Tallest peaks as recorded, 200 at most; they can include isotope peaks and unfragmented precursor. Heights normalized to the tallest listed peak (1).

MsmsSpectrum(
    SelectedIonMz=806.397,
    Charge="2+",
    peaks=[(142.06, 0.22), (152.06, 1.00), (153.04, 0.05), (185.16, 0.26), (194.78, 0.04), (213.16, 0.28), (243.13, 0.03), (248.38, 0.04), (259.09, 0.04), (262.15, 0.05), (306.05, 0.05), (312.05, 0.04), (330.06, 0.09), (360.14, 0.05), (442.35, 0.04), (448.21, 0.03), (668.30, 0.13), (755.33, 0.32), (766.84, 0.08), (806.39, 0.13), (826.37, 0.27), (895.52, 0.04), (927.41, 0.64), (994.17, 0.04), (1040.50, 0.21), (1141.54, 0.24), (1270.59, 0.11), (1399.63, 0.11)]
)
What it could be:
  VIEETLTASGYGESR | 0.99
Formula: C68H110N18O27; Explained intensity: 60%; Source protein: Probable dimethyladenosine transferase (E02H1.1, Q09522); Location: 269-283; Species: Caenorhabditis elegans; Measured neutral mass: 1610.779 Da; Stretches of unproven order: V1-I2, G10-Y11, G12-E13, S14-R15
Assignments:
927.41	y9
755.33	y7
213.16	b2
826.37	y8
185.16	a2
1141.54	y11
1040.50	y10
668.30	y6
1270.59	y12
1399.63	y13
360.14	EET internal
262.15	y2
259.09	EE internal
448.21	y4
243.13	IE internal

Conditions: The sample is from Caenorhabditis elegans. RNA pulldown study to find proteins that read 5-methylcytosine (m5C) and its oxidised derivatives (hm5C, hm5Cm, f5C) in C. elegans. Biotinylated RNA baits carrying modified cytosines in single-strand, double-strand and loop contexts were incubated with whole-worm lysates from gravid adults, with beads-only and unmodified-C baits as controls, in biological triplicate. Experimental condition: material: whole worm lysate, RNA bait pulldown; time: gravid adult; medium: NGM plates with E. coli HB101. Protein cleavage by trypsin. Spectrometer: Q Exactive. Fragment m/z values are singly charged equivalents where a charge could be assigned, and as recorded otherwise.